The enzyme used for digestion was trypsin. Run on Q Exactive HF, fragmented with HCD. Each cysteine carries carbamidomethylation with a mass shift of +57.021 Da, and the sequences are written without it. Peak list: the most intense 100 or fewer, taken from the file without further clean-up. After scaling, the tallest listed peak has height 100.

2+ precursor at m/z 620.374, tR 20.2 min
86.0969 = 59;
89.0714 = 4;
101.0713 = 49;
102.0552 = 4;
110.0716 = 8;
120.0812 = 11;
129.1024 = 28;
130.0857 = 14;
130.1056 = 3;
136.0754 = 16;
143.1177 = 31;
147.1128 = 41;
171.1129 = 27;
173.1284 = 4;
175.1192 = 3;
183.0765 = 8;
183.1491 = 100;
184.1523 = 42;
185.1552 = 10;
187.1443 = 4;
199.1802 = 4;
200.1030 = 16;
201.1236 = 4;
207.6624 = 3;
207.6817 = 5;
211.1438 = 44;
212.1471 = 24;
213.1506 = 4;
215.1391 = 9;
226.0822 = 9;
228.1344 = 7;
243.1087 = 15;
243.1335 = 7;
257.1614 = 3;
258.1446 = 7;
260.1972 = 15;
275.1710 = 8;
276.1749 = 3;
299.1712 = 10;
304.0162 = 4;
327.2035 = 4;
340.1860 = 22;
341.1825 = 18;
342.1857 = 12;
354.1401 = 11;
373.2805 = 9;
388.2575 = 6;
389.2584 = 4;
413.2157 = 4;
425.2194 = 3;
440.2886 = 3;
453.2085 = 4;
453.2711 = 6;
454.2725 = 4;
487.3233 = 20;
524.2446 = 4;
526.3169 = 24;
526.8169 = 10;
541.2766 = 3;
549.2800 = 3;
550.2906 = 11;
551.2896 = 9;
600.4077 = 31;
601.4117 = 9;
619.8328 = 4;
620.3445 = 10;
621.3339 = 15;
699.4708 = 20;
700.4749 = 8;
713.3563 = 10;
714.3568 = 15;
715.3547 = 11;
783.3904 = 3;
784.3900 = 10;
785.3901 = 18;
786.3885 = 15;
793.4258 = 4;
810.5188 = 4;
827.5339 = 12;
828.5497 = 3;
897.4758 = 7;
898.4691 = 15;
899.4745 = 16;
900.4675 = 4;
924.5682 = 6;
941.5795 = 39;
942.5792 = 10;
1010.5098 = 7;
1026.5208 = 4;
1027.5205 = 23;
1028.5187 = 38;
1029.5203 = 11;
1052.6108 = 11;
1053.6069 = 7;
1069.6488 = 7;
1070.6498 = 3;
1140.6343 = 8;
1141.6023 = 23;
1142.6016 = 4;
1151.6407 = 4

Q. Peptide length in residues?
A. Number of residues: 11.

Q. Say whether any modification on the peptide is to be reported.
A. No, none.

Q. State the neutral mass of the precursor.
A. 1238.733 Da. Working: subtract the proton mass 1.00728 from the m/z, then multiply by 2.

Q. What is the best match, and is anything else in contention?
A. VAQNQVLNLIK (confidence 99%)

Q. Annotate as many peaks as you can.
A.
147.1128	y1
260.1972	y2
373.2805	y3
487.3233	y4
600.4077	y5
699.4708	y6
827.5339	y7
941.5795	y8
171.1129	b2
299.1712	b3
413.2157	b4
541.2766	b5
129.1024	y1-18
130.0857	y1-17
1052.6108	y9-17
524.2446	b5-17
143.1177	a2
327.2035	VLN internal
440.2886	VLNL internal
86.0969	immonium L/I
101.0713	immonium Q
130.1056	y1-18 iso1
601.4117	y5 iso1
700.4749	y6 iso1
942.5792	y8 iso1
1053.6069	y9-17 iso1

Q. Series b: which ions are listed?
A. b2, b3, b4 and b5.

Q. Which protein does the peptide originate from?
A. Replication protein A 32 kDa subunit (RPA2, P15927), residues 207 to 217.

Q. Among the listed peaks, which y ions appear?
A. y1, y2, y3, y4, y5, y6, y7 and y8.